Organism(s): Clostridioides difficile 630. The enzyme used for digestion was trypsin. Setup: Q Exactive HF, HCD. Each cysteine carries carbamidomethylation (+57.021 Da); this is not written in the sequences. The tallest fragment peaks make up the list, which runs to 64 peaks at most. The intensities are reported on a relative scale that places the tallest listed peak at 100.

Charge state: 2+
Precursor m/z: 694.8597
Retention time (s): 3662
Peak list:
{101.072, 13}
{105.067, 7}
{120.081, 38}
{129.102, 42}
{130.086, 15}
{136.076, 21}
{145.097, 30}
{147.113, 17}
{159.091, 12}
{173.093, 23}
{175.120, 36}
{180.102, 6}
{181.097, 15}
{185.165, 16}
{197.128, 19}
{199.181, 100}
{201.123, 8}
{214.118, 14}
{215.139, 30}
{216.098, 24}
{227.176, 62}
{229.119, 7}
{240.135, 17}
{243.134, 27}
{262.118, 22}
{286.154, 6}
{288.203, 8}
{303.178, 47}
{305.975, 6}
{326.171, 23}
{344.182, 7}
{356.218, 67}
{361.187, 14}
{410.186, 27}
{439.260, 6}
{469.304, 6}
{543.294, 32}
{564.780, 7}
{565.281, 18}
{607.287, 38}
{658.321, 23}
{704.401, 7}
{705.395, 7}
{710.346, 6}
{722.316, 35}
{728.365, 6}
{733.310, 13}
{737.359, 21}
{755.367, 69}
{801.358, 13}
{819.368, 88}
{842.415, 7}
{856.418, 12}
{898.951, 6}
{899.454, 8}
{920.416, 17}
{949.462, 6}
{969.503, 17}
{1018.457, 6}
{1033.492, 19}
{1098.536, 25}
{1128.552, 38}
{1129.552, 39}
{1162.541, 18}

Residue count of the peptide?
12 residues long.

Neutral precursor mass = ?
Subtract 1.00728 from the m/z and multiply the result by 2: 1387.705 Da.

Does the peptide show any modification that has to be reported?
Yes, it carries deamidation on N7 and oxidation on M10.

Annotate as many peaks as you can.
175.120 y1 | 199.181 a2 | 227.176 b2 | 326.171 int EIT-H2O | 344.182 int EIT | 356.218 b3 | 410.186 y7²⁺ | 469.304 b4 | 607.287 y5 | 722.316 y6 | 755.367 y7-CH4SO | 801.358 y7-H2O | 819.368 y7 | 856.418 y8-CH4SO | 920.416 y8 | 969.503 y9-CH4SO | 1033.492 y9 | 1098.536 y10-CH4SO | 1162.541 y10

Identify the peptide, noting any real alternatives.
* IIEITPN[Deamidated]GIM[Oxidation]DR (very strong, 99%)

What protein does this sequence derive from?
ABC-type transport system, ATP-binding protein (CD630_20680, Q188D7), residues 505 to 516.